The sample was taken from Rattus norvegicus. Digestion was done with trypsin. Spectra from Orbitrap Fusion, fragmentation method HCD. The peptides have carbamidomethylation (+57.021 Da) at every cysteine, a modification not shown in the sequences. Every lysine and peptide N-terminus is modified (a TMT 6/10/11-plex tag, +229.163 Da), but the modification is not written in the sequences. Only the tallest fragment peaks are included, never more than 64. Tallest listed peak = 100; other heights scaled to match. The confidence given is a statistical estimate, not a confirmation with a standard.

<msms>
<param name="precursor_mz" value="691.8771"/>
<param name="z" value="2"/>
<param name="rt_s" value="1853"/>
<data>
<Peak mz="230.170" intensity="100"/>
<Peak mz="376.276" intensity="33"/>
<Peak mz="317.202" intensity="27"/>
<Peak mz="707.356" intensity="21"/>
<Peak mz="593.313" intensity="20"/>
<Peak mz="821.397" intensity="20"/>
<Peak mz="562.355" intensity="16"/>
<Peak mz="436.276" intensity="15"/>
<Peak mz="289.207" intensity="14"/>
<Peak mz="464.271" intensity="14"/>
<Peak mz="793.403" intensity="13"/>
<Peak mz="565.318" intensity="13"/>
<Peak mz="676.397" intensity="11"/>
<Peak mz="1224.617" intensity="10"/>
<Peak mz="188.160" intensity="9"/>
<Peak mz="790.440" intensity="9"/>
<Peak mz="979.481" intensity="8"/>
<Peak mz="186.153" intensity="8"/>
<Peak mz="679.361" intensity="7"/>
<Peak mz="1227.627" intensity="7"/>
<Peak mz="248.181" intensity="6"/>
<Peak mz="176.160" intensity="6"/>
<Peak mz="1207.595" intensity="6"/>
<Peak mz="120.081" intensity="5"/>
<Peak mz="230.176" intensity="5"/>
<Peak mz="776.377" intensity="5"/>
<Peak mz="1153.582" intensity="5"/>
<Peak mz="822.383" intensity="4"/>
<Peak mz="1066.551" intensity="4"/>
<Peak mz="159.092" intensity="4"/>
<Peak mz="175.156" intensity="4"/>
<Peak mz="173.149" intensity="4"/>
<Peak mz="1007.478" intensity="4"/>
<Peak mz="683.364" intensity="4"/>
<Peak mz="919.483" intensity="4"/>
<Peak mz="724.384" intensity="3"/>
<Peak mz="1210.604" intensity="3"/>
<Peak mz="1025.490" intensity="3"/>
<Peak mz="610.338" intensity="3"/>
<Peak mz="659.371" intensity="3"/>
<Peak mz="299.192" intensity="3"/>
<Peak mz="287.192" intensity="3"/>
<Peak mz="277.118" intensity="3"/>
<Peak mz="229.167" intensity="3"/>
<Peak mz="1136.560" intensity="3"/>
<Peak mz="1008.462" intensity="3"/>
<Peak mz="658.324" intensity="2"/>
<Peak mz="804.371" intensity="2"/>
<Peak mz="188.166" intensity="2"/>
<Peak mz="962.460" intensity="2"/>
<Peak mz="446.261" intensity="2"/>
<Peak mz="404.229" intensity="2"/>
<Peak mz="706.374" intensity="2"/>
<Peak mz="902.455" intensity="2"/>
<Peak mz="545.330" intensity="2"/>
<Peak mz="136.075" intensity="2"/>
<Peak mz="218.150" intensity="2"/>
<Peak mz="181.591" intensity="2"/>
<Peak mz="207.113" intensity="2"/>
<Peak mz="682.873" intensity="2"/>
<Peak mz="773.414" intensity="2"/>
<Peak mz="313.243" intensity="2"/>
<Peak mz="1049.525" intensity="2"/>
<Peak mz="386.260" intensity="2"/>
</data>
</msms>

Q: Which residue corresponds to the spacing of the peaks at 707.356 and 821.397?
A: Peak-to-peak difference 114.041; matches asparagine (N), residue mass 114.043.

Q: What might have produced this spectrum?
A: SFENNWK
P(correct): 99%
Alternative assignments: none found

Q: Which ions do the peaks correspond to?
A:
ion	m/z
y1	376.276
y2	562.355
y3	676.397
y4	790.440
y5	919.483
y6	1066.551
b1	317.202
b2	464.271
b3	593.313
b4	707.356
b5	821.397
b6	1007.478
y2-NH3	545.330
y3-NH3	659.371
y4-NH3	773.414
y5-NH3	902.455
y6-NH3	1049.525
b2-H2O	446.261
b5-NH3	804.371
a1	289.207
a2	436.276
a3	565.318
a4	679.361
a5	793.403
a6	979.481
p-H2O²⁺	682.873
p-NH3²⁺	683.364
internal-FE	277.118
immonium F	120.081
immonium W	159.092
cleaved tag	230.170

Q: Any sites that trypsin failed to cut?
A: No missed sites.

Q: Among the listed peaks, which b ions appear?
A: b1, b2, b3, b4, b5 and b6.

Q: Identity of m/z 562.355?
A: m/z 562.355: y2, the last 2 residues (WK), charge 1+.

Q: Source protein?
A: ATP-dependent 6-phosphofructokinase, liver type (Pfkl, P30835), residues 377 to 383.